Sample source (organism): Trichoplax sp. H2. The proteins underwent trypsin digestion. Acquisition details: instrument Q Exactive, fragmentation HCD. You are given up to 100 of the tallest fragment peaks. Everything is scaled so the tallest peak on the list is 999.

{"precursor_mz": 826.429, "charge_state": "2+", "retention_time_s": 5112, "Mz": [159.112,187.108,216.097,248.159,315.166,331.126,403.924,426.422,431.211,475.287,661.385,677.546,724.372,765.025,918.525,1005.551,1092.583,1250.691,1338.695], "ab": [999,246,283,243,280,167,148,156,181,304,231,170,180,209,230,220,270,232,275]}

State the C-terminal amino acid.
Lysine (K).

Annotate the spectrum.
y2 +TK 248.159
y4 +VQ 475.287
y6 +SV 661.385
y9 +GTV 918.525
y10 +S 1005.551
y11 +S 1092.583
b2 +SV 187.108
b3 +Q 315.166
y15-H2O 2+ 724.372
a2 159.112
internal-QS 216.097

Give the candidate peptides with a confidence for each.
SVQSGTSSGTVSVVQTK 99%